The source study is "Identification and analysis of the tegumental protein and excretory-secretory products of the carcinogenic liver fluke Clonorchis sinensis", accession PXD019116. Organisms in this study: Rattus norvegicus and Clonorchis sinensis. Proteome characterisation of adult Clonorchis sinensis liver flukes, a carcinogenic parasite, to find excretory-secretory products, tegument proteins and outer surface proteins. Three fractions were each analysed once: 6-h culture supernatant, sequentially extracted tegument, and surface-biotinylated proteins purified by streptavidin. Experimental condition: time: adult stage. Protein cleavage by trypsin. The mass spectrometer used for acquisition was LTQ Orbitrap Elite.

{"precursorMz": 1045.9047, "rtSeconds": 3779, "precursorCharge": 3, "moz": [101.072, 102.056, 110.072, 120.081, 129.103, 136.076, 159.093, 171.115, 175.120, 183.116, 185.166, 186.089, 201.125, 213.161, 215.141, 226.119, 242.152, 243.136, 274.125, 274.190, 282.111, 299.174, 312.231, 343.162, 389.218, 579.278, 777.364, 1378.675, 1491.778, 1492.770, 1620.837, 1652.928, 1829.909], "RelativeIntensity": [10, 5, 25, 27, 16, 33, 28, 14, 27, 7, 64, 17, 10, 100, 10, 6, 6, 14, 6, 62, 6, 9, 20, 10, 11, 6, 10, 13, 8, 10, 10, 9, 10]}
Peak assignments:
175.120 → y1 +R
274.190 → y2 +V
389.218 → y3 +D
777.364 → y6 +C[Carbamidomethyl]LD
1378.675 → y12
1491.778 → y13 +L
1620.837 → y14 +E
213.161 → b2 +VL
312.231 → b3 +V
185.166 → a2
171.115 → internal IG
186.089 → internal GQ
215.141 → internal LE-CO
243.136 → internal LE
274.125 → internal C[Carbamidomethyl]L
299.174 → internal IGQ
343.162 → internal ENV
101.072 → immonium Q
102.056 → immonium E
110.072 → immonium H
120.081 → immonium F
1492.770 → y13 iso1
Candidates, best first:
1) VLVIGQENVLEIAHELGFLNAVC[Carbamidomethyl]LDDVR: 0.90
PTMs: carbamidomethylation on C23; Elemental formula: C139H227N37O43S; Calculated monoisotopic mass: 3134.6434 Da; Intensity explained: 78%; Source protein: Haloacid dehalogenase-like hydrolase domain-containing 5 (CSKR_110416, A0A8T1MLV6); Protein positions: 124-151; Protein's organism: Clonorchis sinensis; Neutral mass: 3134.692 Da; Residues the ladder does not order: V1-L2, I4-H14, G17-V22, C23-D25